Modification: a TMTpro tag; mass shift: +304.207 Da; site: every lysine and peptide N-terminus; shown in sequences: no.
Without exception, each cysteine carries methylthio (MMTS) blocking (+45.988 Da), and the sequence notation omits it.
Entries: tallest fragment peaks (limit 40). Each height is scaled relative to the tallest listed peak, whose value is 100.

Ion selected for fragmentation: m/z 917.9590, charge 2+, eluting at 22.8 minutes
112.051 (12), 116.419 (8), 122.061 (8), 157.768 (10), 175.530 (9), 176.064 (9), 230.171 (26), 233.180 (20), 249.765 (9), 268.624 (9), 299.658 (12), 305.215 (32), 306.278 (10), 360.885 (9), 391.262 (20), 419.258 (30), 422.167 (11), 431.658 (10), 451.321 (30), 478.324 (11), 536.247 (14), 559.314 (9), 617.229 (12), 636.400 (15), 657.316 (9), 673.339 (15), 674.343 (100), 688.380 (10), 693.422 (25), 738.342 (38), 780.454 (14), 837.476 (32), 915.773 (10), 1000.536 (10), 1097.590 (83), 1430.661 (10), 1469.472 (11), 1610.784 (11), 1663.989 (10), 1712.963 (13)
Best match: NM(ox)GDPYGSGGQK, 99%
PTMs: oxidation on M2
Error: -7.7 ppm
Matched intensity: 59%
Cleavages seen: 8 of 11
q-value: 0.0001
Taxon: Homo sapiens
Peptide ends: one end was not made by the enzyme
Order not fixed by the main ion series: M2-D4, G10-Q11
Assigned peaks:
- y1, 451.321
- y3, 636.400
- y4, 693.422
- y5, 780.454
- y6, 837.476
- y7, 1000.536
- y8, 1097.590
- b1, 419.258
- b4, 738.342
- b3-CH4SO, 559.314
- b4-CH4SO, 674.343
- a1, 391.262
- cleaved tag, 305.215

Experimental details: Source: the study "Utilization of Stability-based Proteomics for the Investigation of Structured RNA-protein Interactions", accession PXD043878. The sample is from Homo sapiens. Experimental condition: strain: LNCaP; material: nuclear lysate. The protease used was trypsin. Acquisition: HCD on Orbitrap Exploris 480.